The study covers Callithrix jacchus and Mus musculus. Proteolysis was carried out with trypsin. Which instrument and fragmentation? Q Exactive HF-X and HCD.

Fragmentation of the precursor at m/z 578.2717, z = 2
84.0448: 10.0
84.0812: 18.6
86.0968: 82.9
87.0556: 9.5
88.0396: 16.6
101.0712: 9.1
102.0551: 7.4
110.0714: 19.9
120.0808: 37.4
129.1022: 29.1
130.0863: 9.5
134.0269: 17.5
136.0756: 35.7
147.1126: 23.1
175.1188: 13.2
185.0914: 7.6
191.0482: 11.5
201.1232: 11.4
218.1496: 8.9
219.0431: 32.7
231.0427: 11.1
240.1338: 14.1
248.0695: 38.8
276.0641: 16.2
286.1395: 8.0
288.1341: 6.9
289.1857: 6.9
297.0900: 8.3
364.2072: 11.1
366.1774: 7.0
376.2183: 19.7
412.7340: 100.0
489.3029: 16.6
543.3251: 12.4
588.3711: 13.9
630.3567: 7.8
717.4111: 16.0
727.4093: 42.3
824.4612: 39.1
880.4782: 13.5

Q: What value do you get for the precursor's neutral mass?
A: 1154.529 Da, which is the difference m/z − 1.00728 multiplied by 2.

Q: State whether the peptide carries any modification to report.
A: Yes, the peptide has carboxymethylation on C2.

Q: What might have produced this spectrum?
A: {"NC[Carboxymethyl]YEVLSAAK": 0.99}

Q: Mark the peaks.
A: 147.1126 y1; 218.1496 y2; 289.1857 y3; 376.2183 y4; 489.3029 y5; 588.3711 y6; 717.4111 y7; 880.4782 y8; 276.0641 b2; 129.1022 y1-H2O; 130.0863 y1-NH3; 201.1232 y2-NH3; 87.0556 a1; 248.0695 a2; 84.0448 immonium E-H2O; 84.0812 immonium K-NH3; 86.0968 immonium L/I; 102.0551 immonium E; 136.0756 immonium Y

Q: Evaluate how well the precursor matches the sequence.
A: Taking 578.2712 as the calculated m/z, the error equals +0.9 ppm.

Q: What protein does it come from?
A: Kelch repeat and BTB domain containing 11 (KBTBD11, A0A8I3XE73, Callithrix jacchus), residues 242 to 251.

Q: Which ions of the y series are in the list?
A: y1, y2, y3, y4, y5, y6, y7 and y8.